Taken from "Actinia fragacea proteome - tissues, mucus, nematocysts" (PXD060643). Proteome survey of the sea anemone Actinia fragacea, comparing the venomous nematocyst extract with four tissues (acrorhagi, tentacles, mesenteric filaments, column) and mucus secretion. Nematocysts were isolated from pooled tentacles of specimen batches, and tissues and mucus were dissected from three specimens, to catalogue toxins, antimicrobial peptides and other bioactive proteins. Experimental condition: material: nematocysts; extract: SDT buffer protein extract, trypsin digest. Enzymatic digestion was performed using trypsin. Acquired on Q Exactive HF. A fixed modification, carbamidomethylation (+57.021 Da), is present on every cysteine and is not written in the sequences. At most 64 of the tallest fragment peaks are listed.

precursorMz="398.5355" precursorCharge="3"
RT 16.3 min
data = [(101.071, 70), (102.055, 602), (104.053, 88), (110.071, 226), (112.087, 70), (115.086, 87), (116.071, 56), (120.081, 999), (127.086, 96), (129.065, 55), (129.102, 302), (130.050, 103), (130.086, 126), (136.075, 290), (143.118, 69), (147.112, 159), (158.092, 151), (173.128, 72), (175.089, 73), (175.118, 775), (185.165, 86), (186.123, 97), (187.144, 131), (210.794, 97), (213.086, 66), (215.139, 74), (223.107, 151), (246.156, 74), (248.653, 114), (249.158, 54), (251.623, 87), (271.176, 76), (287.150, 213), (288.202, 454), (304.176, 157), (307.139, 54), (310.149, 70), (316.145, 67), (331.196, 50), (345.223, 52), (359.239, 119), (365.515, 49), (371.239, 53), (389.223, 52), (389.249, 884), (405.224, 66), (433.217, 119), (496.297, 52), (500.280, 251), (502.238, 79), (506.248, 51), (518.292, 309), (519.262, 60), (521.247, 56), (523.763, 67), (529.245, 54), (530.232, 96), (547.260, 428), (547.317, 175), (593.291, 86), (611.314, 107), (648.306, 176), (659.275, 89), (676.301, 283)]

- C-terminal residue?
  Arginine (R)

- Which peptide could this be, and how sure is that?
    FRENEETLR (99%)

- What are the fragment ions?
  E immonium at 102.055, R-NH3 immonium at 112.087, F immonium at 120.081, y1-NH3 at 158.092, y1 at 175.118, y3-H2O++ at 186.123, internal-TL-CO at 187.144, internal-TL at 215.139, y2-NH3 at 271.176, b2-NH3 at 287.150, y2 at 288.202, b2 at 304.176, y3-H2O at 371.239, y3 at 389.249, a3 at 405.224, b3 at 433.217, y4-H2O at 500.280, y4 at 518.292, a4 at 519.262, y8++ at 523.763, b4-H2O at 529.245, b4-NH3 at 530.232, b4 at 547.260, a5 at 648.306, b5-NH3 at 659.275, b5 at 676.301

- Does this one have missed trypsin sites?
  n = 1; after R2.